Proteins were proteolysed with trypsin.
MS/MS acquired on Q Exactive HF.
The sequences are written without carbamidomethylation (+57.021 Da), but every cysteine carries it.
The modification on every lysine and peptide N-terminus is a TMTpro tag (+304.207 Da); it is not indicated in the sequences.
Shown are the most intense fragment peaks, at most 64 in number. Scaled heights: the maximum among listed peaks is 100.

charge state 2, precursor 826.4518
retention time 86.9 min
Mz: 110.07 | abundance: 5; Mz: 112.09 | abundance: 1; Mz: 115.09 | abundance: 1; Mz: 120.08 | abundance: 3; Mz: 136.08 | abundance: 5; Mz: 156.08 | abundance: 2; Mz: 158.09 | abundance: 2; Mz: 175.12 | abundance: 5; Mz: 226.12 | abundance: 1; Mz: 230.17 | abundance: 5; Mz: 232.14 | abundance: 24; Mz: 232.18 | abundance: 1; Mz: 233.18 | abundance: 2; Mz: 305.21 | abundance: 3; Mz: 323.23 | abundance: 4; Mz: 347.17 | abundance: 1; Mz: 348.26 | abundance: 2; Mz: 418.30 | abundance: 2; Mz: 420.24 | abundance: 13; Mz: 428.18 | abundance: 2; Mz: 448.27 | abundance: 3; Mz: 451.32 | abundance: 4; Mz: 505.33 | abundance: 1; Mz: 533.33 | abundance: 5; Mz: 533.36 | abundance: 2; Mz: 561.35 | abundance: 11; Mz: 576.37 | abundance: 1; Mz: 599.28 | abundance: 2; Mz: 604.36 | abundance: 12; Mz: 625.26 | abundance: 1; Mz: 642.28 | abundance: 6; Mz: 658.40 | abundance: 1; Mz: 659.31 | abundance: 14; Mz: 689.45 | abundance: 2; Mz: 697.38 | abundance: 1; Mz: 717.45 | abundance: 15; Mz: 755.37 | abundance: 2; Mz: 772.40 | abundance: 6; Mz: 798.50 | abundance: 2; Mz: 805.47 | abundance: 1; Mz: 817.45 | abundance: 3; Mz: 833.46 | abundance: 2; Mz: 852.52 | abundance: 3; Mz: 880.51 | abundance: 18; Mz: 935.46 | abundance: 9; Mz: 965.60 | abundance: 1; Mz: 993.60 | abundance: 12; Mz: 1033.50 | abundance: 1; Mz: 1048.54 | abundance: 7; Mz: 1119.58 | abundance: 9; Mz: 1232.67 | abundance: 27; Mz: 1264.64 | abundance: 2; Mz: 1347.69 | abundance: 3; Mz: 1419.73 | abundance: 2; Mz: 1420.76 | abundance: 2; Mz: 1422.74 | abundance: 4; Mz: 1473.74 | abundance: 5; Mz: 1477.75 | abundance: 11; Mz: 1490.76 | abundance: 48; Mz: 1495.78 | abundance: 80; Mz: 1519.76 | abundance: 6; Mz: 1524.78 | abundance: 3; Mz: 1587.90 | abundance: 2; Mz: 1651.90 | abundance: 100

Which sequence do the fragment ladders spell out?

From precursor m/z 826.4518 and charge 2+, the neutral mass comes to 1650.889 Da.

We read the y series from the C-terminus, starting from water plus a proton (19.018):
y1 175.12: +156.10 = R
y2 232.14: +57.02 = G
y3 347.17: +115.03 = D
y? 659.31: +312.14 = a stretch of undetermined residues
y? 772.40: +113.09 = L/I
y? 935.46: +163.06 = Y
y? 1048.54: +113.08 = L/I
y? 1119.58: +71.04 = A
y? 1232.67: +113.09 = L/I
From: last y ion; to: whole peptide (MH+); difference: 419.23 = D with the terminal +304.21

b series, read from the N-terminus, starting from a proton (1.007):
b1 420.24: +419.23 = D with the terminal +304.21
b2 533.33: +113.09 = L/I
b3 604.36: +71.03 = A
b4 717.45: +113.09 = L/I
b5 880.51: +163.06 = Y
b6 993.60: +113.09 = L/I
b? 1420.76: +427.16 = a stretch of undetermined residues
From the last b ion up to MH+ less water: 213.13 = a gap that could be G + R, or N + V

Result: DLALYL<gap 312.14>DGR, incomplete where a mass is shown. Read L as L or I.

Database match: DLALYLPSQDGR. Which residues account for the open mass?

312.14 = PSQ (calculated 312.143)
Its calculated mass is 1650.890 Da, and the precursor gives 1650.889.

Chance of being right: 99%
Ions assigned: [(112.09, "immonium R-NH3"), (136.08, "immonium Y"), (158.09, "y1-NH3"), (175.12, "y1"), (232.14, "y2"), (305.21, "intact tag"), (347.17, "y3"), (420.24, "b1"), (428.18, "int(PSQD)"), (505.33, "a2"), (533.33, "b2"), (576.37, "a3"), (604.36, "b3"), (642.28, "y6-NH3"), (659.31, "y6"), (689.45, "a4"), (717.45, "b4"), (755.37, "y7-NH3"), (772.40, "y7"), (817.45, "parent-H2O++"), (852.52, "a5"), (880.51, "b5"), (935.46, "y8"), (965.60, "a6"), (993.60, "b6"), (1048.54, "y9"), (1119.58, "y10"), (1232.67, "y11"), (1420.76, "b10"), (1651.90, "parent")]